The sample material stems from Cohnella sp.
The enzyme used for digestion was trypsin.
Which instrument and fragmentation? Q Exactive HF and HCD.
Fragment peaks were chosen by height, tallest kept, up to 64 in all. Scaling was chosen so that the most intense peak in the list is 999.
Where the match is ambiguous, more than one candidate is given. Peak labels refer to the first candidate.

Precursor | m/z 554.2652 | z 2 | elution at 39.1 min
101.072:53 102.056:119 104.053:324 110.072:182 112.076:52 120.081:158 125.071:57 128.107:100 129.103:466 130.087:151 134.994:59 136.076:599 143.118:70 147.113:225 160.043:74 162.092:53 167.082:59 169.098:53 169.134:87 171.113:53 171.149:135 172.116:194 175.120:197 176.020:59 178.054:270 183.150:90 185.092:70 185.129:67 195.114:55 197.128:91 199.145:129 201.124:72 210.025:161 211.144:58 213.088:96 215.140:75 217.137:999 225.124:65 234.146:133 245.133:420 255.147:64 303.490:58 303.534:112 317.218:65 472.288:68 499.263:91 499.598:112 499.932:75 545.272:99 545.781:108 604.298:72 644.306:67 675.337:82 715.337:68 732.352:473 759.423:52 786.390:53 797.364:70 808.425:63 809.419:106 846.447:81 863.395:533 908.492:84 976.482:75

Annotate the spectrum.
mz,ion
147.113,y1
317.218,y3
604.298,y6
675.337,y7
732.352,y8
863.395,y9
976.482,y10
245.133,b2
129.103,y1-18
130.087,y1-17
715.337,y8-17
217.137,a2
104.053,imm M

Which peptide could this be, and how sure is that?
MLMGAGDDAVK [99%]

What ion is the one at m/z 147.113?
Peak m/z 147.113 -> y1: the last residue (K), charge 1+.

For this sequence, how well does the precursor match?
The computed m/z is 554.2623; the error is therefore +5.3 ppm.